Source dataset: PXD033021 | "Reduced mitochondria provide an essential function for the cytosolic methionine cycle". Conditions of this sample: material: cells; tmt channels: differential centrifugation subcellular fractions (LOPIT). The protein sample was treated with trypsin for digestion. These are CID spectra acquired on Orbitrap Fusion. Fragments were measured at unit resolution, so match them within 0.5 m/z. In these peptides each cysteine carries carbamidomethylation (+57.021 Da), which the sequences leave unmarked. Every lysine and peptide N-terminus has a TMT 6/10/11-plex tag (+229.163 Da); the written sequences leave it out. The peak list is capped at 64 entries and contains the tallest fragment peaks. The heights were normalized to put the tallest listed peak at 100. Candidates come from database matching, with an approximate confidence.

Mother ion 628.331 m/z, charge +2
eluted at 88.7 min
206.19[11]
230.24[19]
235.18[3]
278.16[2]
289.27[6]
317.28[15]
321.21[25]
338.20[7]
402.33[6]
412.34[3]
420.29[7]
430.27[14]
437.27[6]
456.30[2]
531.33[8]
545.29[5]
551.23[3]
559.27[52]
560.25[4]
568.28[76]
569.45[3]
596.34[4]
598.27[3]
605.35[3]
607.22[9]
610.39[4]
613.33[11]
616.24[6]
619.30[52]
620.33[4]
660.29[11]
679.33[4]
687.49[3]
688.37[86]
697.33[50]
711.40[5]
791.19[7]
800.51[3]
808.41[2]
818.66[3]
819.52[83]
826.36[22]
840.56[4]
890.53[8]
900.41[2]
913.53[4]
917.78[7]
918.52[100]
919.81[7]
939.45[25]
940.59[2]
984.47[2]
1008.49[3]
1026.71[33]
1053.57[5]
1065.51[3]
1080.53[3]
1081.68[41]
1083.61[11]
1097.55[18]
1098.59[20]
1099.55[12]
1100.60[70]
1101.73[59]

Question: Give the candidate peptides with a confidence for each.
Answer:
* SLEEMVYR (very high)

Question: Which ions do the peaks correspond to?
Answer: 289.27: a1 | 317.28: b1 | 321.21: y2-NH3 | 338.20: y2 | 402.33: a2 | 412.34: b2-H2O | 420.29: y3-NH3 | 430.27: b2 | 437.27: y3 | 531.33: a3 | 551.23: y4-NH3 | 559.27: b3 | 560.25: b3 13C | 568.28: y4 | 569.45: y4 13C | 619.30: p-H2O(2+) | 660.29: a4 | 679.33: y5-H2O | 688.37: b4 | 697.33: y5 | 808.41: y6-H2O | 819.52: b5 | 826.36: y6 | 900.41: b6-H2O | 918.52: b6 | 939.45: y7 | 940.59: y7 13C | 1053.57: a7 | 1081.68: b7

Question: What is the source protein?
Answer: Narbonolide/10-deoxymethynolide synthase PikA1 (PAPYR_8948, A0ABQ8U9J5), residues 4077 to 4084.

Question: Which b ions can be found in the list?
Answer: b1, b2, b3, b4, b5, b6 and b7.